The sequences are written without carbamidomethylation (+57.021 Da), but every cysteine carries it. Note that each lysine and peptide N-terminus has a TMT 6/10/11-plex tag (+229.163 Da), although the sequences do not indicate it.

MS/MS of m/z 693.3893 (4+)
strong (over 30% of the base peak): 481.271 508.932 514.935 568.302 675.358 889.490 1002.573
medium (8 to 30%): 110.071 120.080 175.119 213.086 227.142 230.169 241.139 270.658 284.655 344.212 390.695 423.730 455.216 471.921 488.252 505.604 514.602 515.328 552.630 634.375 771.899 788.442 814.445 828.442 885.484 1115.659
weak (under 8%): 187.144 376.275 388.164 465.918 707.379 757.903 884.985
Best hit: NHSPDEFKELILTLCNLIR (99%)
Mods: only the fixed ones | Molecular formula: C118[13C]8H206N30[15N]2O35S | Precursor error: +1.0 ppm | Share of listed intensity explained: 84% | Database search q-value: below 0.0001 | Taxon: Mus musculus | Neutral mass: 2769.528 Da | Residues whose order the peaks leave open: P4-D5, F7-K8, N16-I18
Peaks accounted for: 110.071: immonium H; 120.080: immonium F; 175.119: y1; 213.086: int PD; 230.169: whole tag; 241.139: b2++; 284.655: b3++; 344.212: b1; 388.164: int LCN; 390.695: b5++; 455.216: b6++; 471.921: b8+++; 481.271: b2; 488.252: int LTLC; 514.935: b9+++; 515.328: y4; 552.630: b10+++; 568.302: b3; 634.375: int EFK; 675.358: y5; 707.379: b8++; 771.899: b9++; 788.442: y6; 828.442: b10++; 884.985: b11++; 885.484: b11++ isotope; 889.490: y7; 1002.573: y8; 1115.659: y9

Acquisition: The analysed material came from Mus musculus. Experimental condition: strain: C57BL/6N; sex: male and female mixed in TMT set. The protease here was trypsin. MS instrument: Orbitrap Exploris 240 | fragmentation: HCD.